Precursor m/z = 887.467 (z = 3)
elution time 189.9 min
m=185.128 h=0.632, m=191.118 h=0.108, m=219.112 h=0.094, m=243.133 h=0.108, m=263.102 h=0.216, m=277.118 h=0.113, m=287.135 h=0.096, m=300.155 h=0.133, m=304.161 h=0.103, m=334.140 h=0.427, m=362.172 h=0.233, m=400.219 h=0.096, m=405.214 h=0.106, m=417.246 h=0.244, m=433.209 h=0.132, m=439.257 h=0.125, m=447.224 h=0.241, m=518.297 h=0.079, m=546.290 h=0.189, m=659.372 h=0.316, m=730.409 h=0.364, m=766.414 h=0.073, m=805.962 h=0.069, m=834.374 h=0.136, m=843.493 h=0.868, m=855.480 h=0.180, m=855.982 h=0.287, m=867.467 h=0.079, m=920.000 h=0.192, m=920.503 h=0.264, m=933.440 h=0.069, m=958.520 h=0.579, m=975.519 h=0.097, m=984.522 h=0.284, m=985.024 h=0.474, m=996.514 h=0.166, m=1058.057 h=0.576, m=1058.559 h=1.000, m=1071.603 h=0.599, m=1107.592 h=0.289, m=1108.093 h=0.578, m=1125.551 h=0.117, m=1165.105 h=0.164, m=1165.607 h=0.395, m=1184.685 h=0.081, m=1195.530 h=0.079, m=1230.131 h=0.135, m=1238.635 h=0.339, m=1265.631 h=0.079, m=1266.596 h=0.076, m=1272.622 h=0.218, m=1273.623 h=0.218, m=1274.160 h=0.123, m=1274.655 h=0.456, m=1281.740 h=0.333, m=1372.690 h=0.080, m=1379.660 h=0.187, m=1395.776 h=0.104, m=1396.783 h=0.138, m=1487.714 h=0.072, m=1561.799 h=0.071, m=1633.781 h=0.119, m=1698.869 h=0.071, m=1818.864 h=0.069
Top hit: IAFDVFEETGRNPLLDIAIELER (confidence 99%)
Molecular formula: C120H190N30O38; Calculated monoisotopic mass: 2659.3857 Da; Matched intensity: 84%; Bonds covered: 19 of 22; Protein match: Citrate synthase (gltA, Q8KBF3); Precursor neutral mass: 2659.379 Da; Order taken from the database: T9-R11, E22-R23
Fragment annotation:
- 1058.559: b19++ 13C
- 843.493: y7
- 185.128: b2
- 1071.603: y9
- 958.520: y8
- 1108.093: y19++ 13C
- 1058.057: b19++
- 985.024: y17++ 13C
- 334.140: internal AFD
- 1165.607: y20++ 13C
- 730.409: y6
- 1238.635: y21++
- 1281.740: y11
- 659.372: y5
- 1107.592: y19++
- 855.982: y15++ 13C
- 984.522: y17++
- 920.503: y16++ 13C
- 417.246: y3
- 447.224: b4
- 362.172: internal FDV
- 263.102: internal FD
- 920.000: y16++
- 546.290: b5
- 1379.660: b12
- 855.480: y15++
- 1165.105: y20++
- 1396.783: y12 13C
- 1230.131: y21-NH3++
- 300.155: internal DIA
- 433.209: internal AFDV
- 439.257: internal PLLD
- 1274.160: y22++
- 277.118: internal FE
- 191.118: internal AF-CO
- 243.133: internal IE
- 1395.776: y12
- 304.161: y2
- 975.519: y17-H2O++
- 287.135: y2-NH3
- 400.219: y3-NH3
- 219.112: internal AF
- 1184.685: y10
- 518.297: a5
- 933.440: b8-H2O

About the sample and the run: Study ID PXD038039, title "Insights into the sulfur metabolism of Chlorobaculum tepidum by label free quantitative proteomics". Sample species: Chlorobaculum tepidum TLS. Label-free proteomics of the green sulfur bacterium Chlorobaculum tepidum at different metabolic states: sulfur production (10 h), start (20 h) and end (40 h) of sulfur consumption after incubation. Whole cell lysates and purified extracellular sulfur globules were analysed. Conditions of this sample: material: whole cell lysate; time: 40 hours post incubation. Protein digestion was performed with trypsin. The spectra were recorded with HCD fragmentation.